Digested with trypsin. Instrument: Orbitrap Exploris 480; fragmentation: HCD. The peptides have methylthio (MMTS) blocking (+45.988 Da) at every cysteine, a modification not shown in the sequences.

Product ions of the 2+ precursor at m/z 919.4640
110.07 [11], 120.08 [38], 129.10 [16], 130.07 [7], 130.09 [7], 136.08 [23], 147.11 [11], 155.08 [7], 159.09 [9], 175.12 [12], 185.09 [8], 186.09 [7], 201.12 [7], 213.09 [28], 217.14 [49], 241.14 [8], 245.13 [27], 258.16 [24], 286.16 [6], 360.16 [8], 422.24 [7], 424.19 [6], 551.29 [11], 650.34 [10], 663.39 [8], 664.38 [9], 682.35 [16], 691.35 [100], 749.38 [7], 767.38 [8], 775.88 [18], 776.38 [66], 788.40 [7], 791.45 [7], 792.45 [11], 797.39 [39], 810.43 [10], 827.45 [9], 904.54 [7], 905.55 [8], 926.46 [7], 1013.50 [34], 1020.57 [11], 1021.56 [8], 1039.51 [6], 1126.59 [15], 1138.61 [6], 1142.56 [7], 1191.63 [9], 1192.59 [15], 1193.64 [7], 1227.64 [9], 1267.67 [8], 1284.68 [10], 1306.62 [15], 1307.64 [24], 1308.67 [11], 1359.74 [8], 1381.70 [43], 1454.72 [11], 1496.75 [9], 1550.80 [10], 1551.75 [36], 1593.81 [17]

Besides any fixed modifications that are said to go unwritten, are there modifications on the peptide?
No modification to report.

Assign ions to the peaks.
147.11: y1; 422.24: y3; 551.29: y4; 664.38: y5; 827.45: y6; 1013.50: y8; 1126.59: y9; 1227.64: y10; 1284.68: y11; 1381.70: y12; 691.35: y12(2+); 1496.75: y13; 1593.81: y14; 797.39: y14(2+); 245.13: b2; 129.10: y1-H2O; 130.09: y1-NH3; 682.35: y12-H2O(2+); 788.40: y14-H2O(2+); 217.14: a2; 155.08: internal PG; 185.09: internal PD-CO; 213.09: internal PD; 120.08: immonium F; 136.08: immonium Y

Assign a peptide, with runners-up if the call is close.
1. MLPDPGTLGEYIEQFK: 99%